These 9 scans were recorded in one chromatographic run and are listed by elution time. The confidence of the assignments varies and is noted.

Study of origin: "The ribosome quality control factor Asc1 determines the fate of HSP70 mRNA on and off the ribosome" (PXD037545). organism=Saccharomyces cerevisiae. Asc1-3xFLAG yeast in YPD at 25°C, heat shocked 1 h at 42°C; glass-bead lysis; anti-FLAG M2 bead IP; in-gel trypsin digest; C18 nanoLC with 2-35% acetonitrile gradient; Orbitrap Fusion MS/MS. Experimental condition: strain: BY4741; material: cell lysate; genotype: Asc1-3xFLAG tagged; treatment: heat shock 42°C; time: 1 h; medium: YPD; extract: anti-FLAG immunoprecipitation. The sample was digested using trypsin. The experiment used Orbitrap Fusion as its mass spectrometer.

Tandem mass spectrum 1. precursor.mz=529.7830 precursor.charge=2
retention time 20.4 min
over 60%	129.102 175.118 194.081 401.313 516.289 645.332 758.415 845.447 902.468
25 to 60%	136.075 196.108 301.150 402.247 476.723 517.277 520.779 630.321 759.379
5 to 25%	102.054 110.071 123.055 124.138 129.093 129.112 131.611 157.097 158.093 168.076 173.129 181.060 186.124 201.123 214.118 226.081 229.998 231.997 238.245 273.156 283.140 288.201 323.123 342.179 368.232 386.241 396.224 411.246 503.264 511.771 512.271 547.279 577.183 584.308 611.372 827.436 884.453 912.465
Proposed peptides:
1. (fo)-KGSLENNIR (0.90)
Calculated monoisotopic mass: 1057.5516 Da
Share of listed intensity explained: 57%
Backbone bonds with an ion: 8 of 8
Explained peaks:
- E immonium, 102.054
- a_1, 129.102
- R immonium, 129.112
- b_1, 157.097
- y_1-NH3, 158.093
- int(SL-CO), 173.129
- y_1, 175.118
- a_2, 186.124
- b_2-H2O, 196.108
- int(SL), 201.123
- b_2, 214.118
- a_3, 273.156
- b_3-H2O, 283.140
- y_2, 288.201
- b_3, 301.150
- int(NNI), 342.179
- b_4-H2O, 396.224
- y_3, 402.247
- y_4, 516.289
- p-H2O++, 520.779
- y_5, 645.332
- y_6, 758.415
- y_7-H2O, 827.436
- y_7, 845.447
- b_8, 884.453
- y_8, 902.468

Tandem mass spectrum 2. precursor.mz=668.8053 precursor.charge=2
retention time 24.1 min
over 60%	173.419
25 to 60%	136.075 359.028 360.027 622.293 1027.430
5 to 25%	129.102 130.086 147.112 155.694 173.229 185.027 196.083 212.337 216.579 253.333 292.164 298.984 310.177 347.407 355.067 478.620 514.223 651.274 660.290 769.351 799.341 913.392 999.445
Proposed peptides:
1. (fo)-NNRWAENNYK (0.35)
Explained peaks:
- y_1-H2O, 129.102
- y_1-NH3, 130.086
- Y immonium, 136.075
- y_1, 147.112
- y_2-H2O, 292.164
- y_2, 310.177
- b_8++, 514.223
- p-NH3++, 660.290
- b_6, 799.341
- b_7, 913.392
- b_8, 1027.430

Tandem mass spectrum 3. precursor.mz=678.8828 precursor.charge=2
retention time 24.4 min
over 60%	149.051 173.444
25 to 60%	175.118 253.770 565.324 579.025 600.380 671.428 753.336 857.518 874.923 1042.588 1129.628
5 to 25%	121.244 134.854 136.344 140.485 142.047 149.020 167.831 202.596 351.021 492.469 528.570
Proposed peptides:
1. GAVSGQK(cm)AGLIAAR (0.40)
Explained peaks:
- y_1, 175.118
- y_11++, 565.324
- y_6, 600.380
- y_8, 857.518
- y_10, 1042.588
- y_11, 1129.628

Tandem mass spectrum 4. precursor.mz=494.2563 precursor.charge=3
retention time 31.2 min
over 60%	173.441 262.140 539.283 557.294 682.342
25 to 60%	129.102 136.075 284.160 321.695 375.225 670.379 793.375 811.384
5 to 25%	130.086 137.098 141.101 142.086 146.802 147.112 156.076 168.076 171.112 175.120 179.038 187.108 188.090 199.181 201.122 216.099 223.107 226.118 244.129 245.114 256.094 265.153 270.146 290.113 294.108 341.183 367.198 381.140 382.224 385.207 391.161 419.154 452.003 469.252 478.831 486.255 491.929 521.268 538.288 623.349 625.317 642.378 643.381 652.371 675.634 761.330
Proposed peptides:
1. TPK(cm)TAIEGSYIDK (0.70)
Explained peaks:
- y_1-H2O, 129.102
- y_1-NH3, 130.086
- Y immonium, 136.075
- y_1, 147.112
- a_2, 171.112
- y_2-H2O, 244.129
- y_2-NH3, 245.114
- y_2, 262.140
- b_5-H2O++, 270.146
- int(PK(cm)), 284.160
- b_3-H2O, 367.198
- y_3, 375.225
- b_3, 385.207
- b_4, 486.255
- y_4, 538.288
- b_5-H2O, 539.283
- b_5, 557.294
- y_5, 625.317
- b_6-H2O, 652.371
- b_6, 670.379
- y_6, 682.342
- y_7-H2O, 793.375
- y_7, 811.384

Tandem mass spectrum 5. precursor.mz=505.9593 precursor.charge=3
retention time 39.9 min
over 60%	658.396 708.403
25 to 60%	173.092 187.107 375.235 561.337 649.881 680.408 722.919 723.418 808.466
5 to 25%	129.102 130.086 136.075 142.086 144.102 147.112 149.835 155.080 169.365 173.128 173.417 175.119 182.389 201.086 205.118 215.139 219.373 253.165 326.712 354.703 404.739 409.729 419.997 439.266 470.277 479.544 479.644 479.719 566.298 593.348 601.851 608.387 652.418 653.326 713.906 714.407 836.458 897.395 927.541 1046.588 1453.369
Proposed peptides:
1. AELRPLQFK(cm)SIR (0.75)
Explained peaks:
- a_2, 173.092
- y_1, 175.119
- b_2, 201.086
- y_5++, 354.703
- y_3, 375.235
- b_7++, 404.739
- y_6-H2O++, 409.729
- y_10+++, 439.266
- b_4, 470.277
- y_4, 561.337
- y_9-NH3++, 593.348
- y_9++, 601.851
- y_10-NH3++, 649.881
- a_6, 652.418
- y_10++, 658.396
- b_6, 680.408
- y_5, 708.403
- y_11-H2O++, 713.906
- y_11-NH3++, 714.407
- y_11++, 722.919
- y_11++ isotope, 723.418
- b_7, 808.466
- y_6, 836.458
- y_8, 1046.588

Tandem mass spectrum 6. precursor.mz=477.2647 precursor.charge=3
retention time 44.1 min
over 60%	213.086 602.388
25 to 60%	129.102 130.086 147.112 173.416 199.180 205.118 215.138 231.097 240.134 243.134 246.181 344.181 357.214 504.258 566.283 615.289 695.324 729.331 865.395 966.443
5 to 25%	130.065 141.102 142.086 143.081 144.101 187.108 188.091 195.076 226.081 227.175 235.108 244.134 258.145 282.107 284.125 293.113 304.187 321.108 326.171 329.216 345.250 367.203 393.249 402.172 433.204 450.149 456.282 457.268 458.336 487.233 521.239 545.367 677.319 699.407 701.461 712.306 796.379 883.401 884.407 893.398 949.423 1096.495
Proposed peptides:
1. K(cm)NWQNVGSLVVK (0.75)
Explained peaks:
- y_1-H2O, 129.102
- y_1-NH3, 130.086
- y_1, 147.112
- int(GSL-H2O), 240.134
- y_2, 246.181
- int(GSL), 258.145
- b_2-NH3, 284.125
- y_3, 345.250
- int(VGSL), 357.214
- y_4, 458.336
- b_3, 487.233
- y_5, 545.367
- y_6, 602.388
- b_4, 615.289
- y_7, 701.461
- b_5-NH3, 712.306
- b_5, 729.331

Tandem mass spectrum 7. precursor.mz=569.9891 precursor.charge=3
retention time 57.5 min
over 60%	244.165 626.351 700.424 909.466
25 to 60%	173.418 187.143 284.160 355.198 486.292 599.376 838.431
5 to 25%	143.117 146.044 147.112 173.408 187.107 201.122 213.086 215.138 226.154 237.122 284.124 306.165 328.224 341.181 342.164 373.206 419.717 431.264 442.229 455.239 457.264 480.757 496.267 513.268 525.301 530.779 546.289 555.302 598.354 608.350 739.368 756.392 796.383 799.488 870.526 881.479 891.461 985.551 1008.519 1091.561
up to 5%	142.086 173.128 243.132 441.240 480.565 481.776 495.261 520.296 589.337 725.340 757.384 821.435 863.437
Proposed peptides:
1. TGPK(cm)ALPDAVTIIEPK (0.70)
Explained peaks:
- y_1, 147.112
- int(VT-CO), 173.128
- y_3++, 187.107
- int(TI-CO), 187.143
- int(VT), 201.122
- int(PD), 213.086
- int(TI), 215.138
- y_2-H2O, 226.154
- int(IE), 243.132
- y_2, 244.165
- int(PDA), 284.124
- int(PK(cm)), 284.160
- int(TII), 328.224
- int(GPK(cm)), 341.181
- y_3-H2O, 355.198
- y_3, 373.206
- b_8++, 419.717
- b_4, 442.229
- b_9++, 455.239
- int(TIIE), 457.264
- y_4, 486.292
- b_5-H2O, 495.261
- b_10-NH3++, 496.267
- b_5, 513.268
- b_11-H2O++, 546.289
- b_11++, 555.302
- y_11-H2O++, 589.337
- y_11++, 598.354
- y_5, 599.376
- b_6-H2O, 608.350
- b_6, 626.351
- y_6, 700.424
- y_7, 799.488
- b_8, 838.431
- y_8, 870.526
- b_9-H2O, 891.461
- b_9, 909.466
- y_9, 985.551
- b_10, 1008.519
- b_11-H2O, 1091.561

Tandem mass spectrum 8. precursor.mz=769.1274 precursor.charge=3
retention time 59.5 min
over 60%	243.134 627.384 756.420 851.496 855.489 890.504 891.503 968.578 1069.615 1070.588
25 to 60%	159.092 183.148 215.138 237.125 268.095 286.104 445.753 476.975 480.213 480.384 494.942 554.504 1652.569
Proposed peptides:
1. AGKGLIKVNGSPITLVEPEILR as its M+1 isotope (0.60)
Explained peaks:
- y_5, 627.384
- y_6, 756.420
- y_7, 855.489
- y_8, 968.578
- y_9, 1069.615

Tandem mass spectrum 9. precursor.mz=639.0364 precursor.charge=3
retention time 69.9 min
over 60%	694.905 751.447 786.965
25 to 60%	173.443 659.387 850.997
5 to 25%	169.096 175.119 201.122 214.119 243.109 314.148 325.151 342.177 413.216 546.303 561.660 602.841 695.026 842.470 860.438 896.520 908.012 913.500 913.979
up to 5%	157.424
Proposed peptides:
1. VNQAIALLTIGAREAAFR as its M+1 isotope (0.99)
Calculated monoisotopic mass: 1913.0847 Da
Share of listed intensity explained: 81%
Backbone bonds with an ion: 9 of 17
Explained peaks:
- y_1, 175.119
- b_2, 214.119
- int(NQ), 243.109
- int(NQA), 314.148
- b_3-NH3, 325.151
- b_3, 342.177
- b_4, 413.216
- y_10++, 546.303
- y_11++, 602.841
- y_12++, 659.387
- y_13++, 694.905
- y_14++, 751.447
- y_15++, 786.965
- y_16++, 850.997
- y_8-NH3, 860.438
- y_17++, 908.012